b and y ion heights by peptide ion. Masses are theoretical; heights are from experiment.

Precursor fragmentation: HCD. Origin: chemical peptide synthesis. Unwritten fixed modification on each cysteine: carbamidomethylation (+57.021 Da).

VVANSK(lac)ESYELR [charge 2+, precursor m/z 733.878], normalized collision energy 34
[175.119,25] y1|[199.144,54] b2|[270.181,11] b3|[288.203,23] y2|
[417.246,9] y3|[498.753,4] y7++|[580.309,10] y4|[667.341,36] y5|
[796.384,53] y6|[996.500,33] y7|[1083.532,46] y8|[1197.575,42] y9|
[1268.612,100] y10|[1367.680,4] y11

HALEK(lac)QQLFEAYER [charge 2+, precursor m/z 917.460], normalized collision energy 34
[175.119,9] y1|[209.103,15] b2|[322.187,10] b3|[451.230,12] b4|
[467.225,47] y3|[538.262,71] y4|[651.346,100] b5|[684.351,5] b11++|
[779.405,4] b6|[830.404,7] b13++|[1020.547,6] b8|[1296.658,10] b10

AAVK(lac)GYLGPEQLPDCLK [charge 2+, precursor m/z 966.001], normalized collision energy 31
[143.081,26] b2|[147.113,24] y1|[242.150,40] b3|[260.197,11] y2|
[420.228,1] y3|[442.266,36] b4|[499.287,40] b5|[535.254,5] y4|
[578.787,5] y10++|[632.307,1] y5|[662.351,51] b6|[745.371,1] y13++|
[775.435,15] b7|[832.456,13] b8|[1002.492,2] y8|[1058.552,7] b10|
[1099.545,2] y9|[1156.567,100] y10|[1186.610,4] b11|[1299.694,4] b12|
[1396.747,1] b13|[1489.736,25] y13|[1671.805,1] b15

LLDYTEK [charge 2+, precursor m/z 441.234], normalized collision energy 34
[147.113,30] y1|[227.175,16] b2|[276.155,40] y2|[342.202,3] b3|
[377.203,59] y3|[540.266,49] y4|[655.293,100] y5|[768.377,59] y6

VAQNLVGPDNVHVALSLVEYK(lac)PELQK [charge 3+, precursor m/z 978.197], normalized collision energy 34
[147.113,17] y1|[171.113,37] b2|[299.171,21] b3|[388.255,17] y3|
[526.298,13] b5|[614.351,100] y5|[625.367,14] b6|[814.467,14] y6|
[978.531,86] b19++|[1106.573,16] y8|[1107.579,13] b11|[1205.641,24] y9|
[1318.725,11] y10|[1589.879,19] y13

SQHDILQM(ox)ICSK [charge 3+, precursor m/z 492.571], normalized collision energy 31
[147.113,100] y1|[216.098,33] b2|[234.145,44] y2|[327.651,5] y5++|
[347.680,2] b6++|[353.157,19] b3|[394.175,11] y3|[411.709,8] b7++|
[468.184,18] b4|[581.268,98] b5|[654.295,5] y5|[694.352,33] b6

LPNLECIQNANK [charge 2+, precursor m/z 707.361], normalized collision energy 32
[147.113,100] y1|[211.144,58] b2|[261.156,37] y2|[325.187,65] b3|
[332.193,32] y3|[424.208,9] y7++|[438.271,22] b4|[446.236,71] y4|
[545.271,5] y9++|[567.314,14] b5|[574.294,53] y5|[602.293,10] y10++|
[650.819,76] y11++|[687.378,13] y6|[727.344,16] b6|[840.428,14] b7|
[847.409,60] y7|[968.487,4] b8|[976.452,57] y8|[1089.536,31] y9|
[1153.567,8] b10|[1203.579,65] y10|[1267.610,4] b11|[1300.631,11] y11